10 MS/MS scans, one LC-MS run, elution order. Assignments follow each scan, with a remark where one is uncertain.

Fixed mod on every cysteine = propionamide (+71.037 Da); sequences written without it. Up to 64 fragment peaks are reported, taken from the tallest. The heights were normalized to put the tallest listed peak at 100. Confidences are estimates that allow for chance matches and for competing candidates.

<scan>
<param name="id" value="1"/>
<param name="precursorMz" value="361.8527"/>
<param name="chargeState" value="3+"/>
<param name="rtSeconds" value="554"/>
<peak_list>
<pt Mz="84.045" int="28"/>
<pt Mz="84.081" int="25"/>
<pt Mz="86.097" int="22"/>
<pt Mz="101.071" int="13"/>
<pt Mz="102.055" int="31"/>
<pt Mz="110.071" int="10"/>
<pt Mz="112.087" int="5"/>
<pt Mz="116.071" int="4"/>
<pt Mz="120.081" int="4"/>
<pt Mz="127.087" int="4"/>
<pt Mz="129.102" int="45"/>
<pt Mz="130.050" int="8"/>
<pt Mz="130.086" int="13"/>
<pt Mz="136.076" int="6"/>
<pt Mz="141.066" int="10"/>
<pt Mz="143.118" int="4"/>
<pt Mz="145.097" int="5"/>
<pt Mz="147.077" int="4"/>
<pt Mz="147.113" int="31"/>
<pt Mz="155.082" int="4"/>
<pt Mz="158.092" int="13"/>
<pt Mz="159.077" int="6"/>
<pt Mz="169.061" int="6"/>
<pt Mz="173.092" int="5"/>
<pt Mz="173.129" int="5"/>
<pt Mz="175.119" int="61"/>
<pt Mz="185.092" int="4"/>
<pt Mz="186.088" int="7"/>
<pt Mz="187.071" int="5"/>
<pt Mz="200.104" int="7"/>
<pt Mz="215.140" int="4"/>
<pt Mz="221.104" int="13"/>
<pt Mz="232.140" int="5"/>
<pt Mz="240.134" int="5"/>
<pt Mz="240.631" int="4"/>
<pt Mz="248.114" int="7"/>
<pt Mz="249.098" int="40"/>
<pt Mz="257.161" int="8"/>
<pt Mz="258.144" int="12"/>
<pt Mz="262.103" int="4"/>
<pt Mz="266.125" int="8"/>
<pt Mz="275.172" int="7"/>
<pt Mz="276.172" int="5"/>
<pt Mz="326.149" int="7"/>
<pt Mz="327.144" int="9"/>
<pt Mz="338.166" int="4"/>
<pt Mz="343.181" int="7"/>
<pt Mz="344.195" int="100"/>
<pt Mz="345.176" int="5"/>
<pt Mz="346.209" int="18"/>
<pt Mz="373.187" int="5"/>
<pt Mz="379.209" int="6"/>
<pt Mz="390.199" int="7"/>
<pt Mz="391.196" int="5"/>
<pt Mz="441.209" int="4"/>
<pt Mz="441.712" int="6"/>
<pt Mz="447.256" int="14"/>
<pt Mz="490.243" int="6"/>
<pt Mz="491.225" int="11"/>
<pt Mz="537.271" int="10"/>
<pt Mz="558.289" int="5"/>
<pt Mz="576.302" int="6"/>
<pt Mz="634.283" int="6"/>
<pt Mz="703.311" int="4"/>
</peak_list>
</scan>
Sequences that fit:
1) QHLEETAQK - 99%
Assignments:
ion	m/z
y1	147.113
y2	275.172
y3	346.209
y4	447.256
y5	576.302
b2	266.125
b3	379.209
y1-H2O	129.102
y1-NH3	130.086
y2-H2O	257.161
y2-NH3	258.144
y5-H2O	558.289
b2-H2O	248.114
b2-NH3	249.098
b4-H2O	490.243
b4-NH3	491.225
a1	101.071
imm E-H2O	84.045
imm K-NH3	84.081
imm L/I	86.097
imm E	102.055
imm H	110.071

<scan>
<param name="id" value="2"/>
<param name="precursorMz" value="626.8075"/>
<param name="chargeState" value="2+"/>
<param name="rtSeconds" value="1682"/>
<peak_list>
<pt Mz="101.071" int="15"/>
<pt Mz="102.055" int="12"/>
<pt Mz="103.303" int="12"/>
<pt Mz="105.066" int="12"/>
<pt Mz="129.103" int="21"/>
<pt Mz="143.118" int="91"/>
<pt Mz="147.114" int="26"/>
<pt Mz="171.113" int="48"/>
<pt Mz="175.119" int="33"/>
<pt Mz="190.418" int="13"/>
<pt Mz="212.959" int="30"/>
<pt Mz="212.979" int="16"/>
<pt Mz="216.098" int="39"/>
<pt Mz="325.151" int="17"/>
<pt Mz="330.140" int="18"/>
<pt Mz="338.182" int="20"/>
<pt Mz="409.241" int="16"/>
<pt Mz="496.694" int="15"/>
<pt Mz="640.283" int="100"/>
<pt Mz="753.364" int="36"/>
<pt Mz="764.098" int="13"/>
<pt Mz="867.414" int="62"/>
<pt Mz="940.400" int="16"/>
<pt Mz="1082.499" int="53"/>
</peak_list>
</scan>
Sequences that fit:
1) AVSQNICQYR - 99%
Assignments:
ion	m/z
y1	175.119
y2	338.182
y4	640.283
y5	753.364
y6	867.414
y8	1082.499
b2	171.113
a2	143.118
SQ internal	216.098
SQN internal	330.140
imm Q	101.071

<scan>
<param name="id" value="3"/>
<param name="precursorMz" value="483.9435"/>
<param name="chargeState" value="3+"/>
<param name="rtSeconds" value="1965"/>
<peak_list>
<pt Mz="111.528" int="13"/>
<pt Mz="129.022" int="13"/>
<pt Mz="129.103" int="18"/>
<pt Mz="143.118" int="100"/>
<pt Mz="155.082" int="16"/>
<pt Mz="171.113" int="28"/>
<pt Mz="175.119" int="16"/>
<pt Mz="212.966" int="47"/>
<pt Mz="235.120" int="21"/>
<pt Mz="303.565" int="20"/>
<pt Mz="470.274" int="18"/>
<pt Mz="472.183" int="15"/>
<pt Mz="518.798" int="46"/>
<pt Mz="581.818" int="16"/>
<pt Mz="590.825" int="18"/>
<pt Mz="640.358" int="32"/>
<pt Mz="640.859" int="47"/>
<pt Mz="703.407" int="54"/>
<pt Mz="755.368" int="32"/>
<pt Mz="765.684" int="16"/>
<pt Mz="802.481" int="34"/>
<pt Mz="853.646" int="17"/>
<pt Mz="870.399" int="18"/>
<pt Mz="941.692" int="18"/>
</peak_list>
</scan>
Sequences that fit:
1) AVVGSPHVSTAAVVR - 99%
Assignments:
ion	m/z
y1	175.119
y7	703.407
y8	802.481
y9 2+	470.274
y10 2+	518.798
y12 2+	590.825
y13 2+	640.358
b2	171.113
y12-H2O 2+	581.818
a2	143.118
PH internal	235.120
y13 2+ M+1	640.859

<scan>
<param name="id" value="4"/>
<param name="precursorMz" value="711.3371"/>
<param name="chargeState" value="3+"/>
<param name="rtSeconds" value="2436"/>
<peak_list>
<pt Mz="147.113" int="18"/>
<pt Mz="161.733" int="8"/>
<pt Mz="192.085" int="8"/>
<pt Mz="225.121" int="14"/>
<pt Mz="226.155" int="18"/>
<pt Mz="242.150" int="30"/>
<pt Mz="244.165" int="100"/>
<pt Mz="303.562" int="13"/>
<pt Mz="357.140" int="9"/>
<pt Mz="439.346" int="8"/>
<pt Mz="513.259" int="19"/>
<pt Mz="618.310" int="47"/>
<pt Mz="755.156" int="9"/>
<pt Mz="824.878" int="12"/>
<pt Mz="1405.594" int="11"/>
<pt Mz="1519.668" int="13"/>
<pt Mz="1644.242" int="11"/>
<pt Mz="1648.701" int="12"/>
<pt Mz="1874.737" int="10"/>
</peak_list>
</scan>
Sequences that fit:
1) LQQNPGKFDELDM[+15.9949]SPGDPK - 90%
Assignments:
ion	m/z
y1	147.113
y2	244.165
y15 2+	824.878
b2	242.150
y2-H2O	226.155
b2-NH3	225.121
SPGD internal	357.140

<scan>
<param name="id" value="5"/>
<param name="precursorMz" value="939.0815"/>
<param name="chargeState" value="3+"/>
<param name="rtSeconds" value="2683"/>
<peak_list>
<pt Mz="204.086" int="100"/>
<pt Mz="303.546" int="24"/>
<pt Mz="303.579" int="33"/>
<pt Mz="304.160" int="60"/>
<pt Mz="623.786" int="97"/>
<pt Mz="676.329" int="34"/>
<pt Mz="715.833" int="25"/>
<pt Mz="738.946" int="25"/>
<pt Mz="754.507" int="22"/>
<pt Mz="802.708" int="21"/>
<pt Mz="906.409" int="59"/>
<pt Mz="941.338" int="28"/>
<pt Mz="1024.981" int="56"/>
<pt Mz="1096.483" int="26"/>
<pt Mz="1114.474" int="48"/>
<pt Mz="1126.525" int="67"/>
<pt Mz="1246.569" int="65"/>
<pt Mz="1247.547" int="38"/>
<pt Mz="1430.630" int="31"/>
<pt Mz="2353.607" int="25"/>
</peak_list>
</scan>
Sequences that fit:
1) AAEPEGGGPSSSSPSSPSPGWTETGVDER - 60%
Assignments:
ion	m/z
y2	304.160
y6	676.329
y8	906.409
y11	1246.569
y11 2+	623.786
y13	1430.630
y13 2+	715.833
b13	1114.474

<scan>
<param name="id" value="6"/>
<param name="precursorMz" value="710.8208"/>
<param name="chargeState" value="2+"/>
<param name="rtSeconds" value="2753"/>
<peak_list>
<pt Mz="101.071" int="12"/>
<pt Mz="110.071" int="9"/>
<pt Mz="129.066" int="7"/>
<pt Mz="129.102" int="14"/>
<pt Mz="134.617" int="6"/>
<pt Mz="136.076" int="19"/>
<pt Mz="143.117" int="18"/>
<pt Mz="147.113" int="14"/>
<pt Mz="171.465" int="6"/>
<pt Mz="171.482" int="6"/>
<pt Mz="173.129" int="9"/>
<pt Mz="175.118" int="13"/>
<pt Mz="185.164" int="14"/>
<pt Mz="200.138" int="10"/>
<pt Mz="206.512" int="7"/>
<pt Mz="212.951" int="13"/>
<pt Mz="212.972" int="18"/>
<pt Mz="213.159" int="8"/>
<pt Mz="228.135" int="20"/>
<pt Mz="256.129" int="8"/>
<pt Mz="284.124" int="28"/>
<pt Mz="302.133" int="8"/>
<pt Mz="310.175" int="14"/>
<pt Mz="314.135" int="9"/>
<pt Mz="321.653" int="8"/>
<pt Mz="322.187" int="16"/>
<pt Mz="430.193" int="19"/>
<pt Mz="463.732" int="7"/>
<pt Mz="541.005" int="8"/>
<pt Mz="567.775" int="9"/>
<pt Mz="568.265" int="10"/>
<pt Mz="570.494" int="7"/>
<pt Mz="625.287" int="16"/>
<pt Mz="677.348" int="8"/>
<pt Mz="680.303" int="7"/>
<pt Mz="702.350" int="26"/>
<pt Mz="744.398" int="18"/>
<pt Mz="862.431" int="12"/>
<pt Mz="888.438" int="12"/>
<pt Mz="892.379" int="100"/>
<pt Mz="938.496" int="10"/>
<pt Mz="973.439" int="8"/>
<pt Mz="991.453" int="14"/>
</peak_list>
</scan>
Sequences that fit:
1) DSVQVPDDQDFR - 99%
Assignments:
ion	m/z
y1	175.118
y2	322.187
y5	680.303
y7	892.379
y8	991.453
b3	302.133
b4	430.193
y8-H2O	973.439
b3-H2O	284.124
imm Q	101.071

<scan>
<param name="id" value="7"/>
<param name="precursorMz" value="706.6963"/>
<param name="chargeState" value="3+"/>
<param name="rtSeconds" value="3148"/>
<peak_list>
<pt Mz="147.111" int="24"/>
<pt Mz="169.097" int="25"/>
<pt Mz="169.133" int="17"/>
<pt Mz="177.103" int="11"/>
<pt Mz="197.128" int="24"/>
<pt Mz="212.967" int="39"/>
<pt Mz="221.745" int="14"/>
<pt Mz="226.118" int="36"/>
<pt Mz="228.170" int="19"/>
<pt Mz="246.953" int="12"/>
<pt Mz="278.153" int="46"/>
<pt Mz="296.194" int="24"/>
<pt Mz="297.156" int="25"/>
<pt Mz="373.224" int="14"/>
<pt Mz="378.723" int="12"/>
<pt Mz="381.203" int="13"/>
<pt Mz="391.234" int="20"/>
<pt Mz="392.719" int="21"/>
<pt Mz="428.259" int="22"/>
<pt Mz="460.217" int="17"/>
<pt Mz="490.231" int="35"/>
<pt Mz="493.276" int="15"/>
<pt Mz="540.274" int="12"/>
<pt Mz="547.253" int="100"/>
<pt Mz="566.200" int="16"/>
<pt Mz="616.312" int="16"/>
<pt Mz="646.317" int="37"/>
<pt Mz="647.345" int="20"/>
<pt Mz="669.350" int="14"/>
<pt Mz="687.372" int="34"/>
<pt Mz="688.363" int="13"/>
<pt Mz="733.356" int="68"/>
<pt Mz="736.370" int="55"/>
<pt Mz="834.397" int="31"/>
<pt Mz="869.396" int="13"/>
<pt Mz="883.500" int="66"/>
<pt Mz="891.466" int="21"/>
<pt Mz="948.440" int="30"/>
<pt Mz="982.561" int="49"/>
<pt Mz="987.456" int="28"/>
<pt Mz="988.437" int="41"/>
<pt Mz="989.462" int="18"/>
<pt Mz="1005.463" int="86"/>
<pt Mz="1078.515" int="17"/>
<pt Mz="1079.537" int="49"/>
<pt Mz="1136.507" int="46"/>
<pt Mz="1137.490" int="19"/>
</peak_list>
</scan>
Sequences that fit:
1) VKYPQAPVVMGNTSVGPDMK - 99%
Assignments:
ion	m/z
y1	147.111
y2	278.153
y4	490.231
y5	547.253
y6	646.317
y7	733.356
y8	834.397
y9	948.440
y10	1005.463
y11	1136.507
b2	228.170
b3	391.234
b6	687.372
b7 2+	392.719
b8	883.500
b9	982.561
y10-H2O	987.456
y10-NH3	988.437
b3-H2O	373.224
AP internal	169.097
PV-CO internal	169.133
PV internal	197.128
PQ internal	226.118
PVV internal	296.194
PQA internal	297.156
YPQA internal	460.217
PQAPV internal	493.276

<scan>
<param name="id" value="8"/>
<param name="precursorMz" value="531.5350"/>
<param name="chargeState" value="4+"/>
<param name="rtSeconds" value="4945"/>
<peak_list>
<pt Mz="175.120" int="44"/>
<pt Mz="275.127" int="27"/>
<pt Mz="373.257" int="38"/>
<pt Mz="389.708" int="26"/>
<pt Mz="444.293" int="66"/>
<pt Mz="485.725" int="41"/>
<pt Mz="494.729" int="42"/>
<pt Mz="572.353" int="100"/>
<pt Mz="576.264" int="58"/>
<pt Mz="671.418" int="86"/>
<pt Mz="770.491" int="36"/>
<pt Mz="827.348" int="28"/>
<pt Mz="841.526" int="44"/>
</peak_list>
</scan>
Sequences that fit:
1) HHAIEETSTYIAVVQAVVR - 90%
Assignments:
ion	m/z
y1	175.120
y3	373.257
y4	444.293
y5	572.353
y6	671.418
y7	770.491
y8	841.526
b2	275.127
b9-H2O 2+	494.729
b10-H2O 2+	576.264

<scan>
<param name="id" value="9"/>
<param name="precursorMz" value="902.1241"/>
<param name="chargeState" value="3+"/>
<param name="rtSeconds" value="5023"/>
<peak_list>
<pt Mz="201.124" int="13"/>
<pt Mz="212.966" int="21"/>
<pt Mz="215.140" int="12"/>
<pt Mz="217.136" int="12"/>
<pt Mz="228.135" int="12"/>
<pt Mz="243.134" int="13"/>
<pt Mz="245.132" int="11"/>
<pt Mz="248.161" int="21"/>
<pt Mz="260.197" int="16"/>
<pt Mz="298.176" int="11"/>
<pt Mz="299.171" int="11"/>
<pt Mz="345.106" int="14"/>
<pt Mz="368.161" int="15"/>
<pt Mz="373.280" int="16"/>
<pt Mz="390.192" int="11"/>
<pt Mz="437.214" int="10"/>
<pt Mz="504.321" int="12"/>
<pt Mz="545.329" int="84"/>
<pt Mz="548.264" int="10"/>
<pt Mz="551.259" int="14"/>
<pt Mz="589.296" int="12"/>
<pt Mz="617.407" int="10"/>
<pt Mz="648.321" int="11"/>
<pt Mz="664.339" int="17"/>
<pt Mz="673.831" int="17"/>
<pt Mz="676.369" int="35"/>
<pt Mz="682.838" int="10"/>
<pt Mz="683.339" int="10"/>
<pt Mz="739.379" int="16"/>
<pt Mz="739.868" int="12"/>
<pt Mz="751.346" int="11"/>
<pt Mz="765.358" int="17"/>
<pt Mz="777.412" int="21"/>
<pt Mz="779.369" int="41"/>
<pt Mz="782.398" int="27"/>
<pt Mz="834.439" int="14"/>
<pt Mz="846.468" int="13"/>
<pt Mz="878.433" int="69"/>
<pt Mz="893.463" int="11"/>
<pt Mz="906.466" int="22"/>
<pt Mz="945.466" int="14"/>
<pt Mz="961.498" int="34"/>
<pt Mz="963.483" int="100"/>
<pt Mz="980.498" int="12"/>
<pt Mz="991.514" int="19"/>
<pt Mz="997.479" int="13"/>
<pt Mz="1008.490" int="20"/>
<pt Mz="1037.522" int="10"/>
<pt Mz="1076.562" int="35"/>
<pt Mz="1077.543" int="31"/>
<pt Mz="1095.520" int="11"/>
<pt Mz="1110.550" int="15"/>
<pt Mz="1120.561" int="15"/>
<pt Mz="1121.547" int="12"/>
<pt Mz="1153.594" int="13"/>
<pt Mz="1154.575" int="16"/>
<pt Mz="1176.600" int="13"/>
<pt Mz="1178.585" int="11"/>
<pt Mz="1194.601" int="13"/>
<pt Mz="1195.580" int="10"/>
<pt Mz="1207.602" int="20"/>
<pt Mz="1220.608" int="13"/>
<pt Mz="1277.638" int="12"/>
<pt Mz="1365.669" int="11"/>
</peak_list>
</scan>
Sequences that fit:
1) GLQVVEHACSVTSLM[+15.9949]LGDTMPSITK - 90%
Assignments:
ion	m/z
y2	248.161
y5	545.329
y6	676.369
y7	777.412
b3	299.171
b8	834.439
b9	1008.490
b10	1095.520
b10 2+	548.264
b11	1194.601
b12 2+	648.321
b16 2+	878.433
b11-H2O	1176.600
b11-NH3 2+	589.296
b12-H2O	1277.638
b13-NH3	1365.669
b13-H2O 2+	682.838
b13-NH3 2+	683.339
b14-H2O 2+	739.379
b14-NH3 2+	739.868
a9	980.498
PSI internal	298.176
VEHA internal	437.214

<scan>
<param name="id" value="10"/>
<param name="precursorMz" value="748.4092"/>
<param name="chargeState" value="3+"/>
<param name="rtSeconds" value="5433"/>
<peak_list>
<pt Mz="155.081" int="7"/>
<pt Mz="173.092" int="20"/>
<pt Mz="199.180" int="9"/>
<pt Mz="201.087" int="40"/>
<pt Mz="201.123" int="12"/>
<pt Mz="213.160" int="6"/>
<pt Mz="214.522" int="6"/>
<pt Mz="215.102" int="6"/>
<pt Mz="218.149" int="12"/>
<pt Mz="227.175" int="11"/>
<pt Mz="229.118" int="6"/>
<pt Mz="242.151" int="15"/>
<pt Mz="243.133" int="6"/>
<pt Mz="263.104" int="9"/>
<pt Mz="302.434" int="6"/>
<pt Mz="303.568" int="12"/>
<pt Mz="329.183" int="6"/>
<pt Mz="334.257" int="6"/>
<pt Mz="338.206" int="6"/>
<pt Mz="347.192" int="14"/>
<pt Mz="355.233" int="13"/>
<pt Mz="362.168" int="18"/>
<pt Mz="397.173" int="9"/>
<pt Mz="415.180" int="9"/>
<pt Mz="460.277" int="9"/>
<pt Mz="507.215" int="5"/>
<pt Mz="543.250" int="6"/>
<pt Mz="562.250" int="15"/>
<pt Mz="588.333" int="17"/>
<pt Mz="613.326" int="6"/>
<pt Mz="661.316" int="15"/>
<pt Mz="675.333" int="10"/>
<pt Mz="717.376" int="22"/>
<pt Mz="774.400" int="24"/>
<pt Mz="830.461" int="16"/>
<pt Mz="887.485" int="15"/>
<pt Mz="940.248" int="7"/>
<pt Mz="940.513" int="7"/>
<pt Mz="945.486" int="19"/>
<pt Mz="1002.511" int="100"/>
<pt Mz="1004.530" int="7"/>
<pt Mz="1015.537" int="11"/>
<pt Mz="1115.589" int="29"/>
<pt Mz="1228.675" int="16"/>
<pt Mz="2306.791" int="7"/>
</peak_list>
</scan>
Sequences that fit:
1) AEVDFVLLQLLGDLEQLEAK - 99%
Assignments:
ion	m/z
y2	218.149
y3	347.192
y4	460.277
y5	588.333
y6	717.376
y7	830.461
y8	945.486
y9	1002.511
y10	1115.589
y11	1228.675
b2	201.087
b4	415.180
b5	562.250
b6	661.316
b7	774.400
b8	887.485
b9	1015.537
y2-NH3	201.123
y3-H2O	329.183
b4-H2O	397.173
a2	173.092
LL-CO internal	199.180
VL internal	213.160
VD internal	215.102
LL internal	227.175
EV internal	229.118
LQ internal	242.151
LE internal	243.133
DF internal	263.104
LLQ internal	355.233
VDF internal	362.168

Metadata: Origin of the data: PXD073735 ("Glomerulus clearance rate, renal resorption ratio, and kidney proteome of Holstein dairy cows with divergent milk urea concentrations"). Sample species: Bos taurus. Sample details: strain: German Holstein; material: kidney cortex and medulla; medium: total mixed ration, 15% crude protein. Enzyme: trypsin. Instrument for these spectra: Q Exactive HF.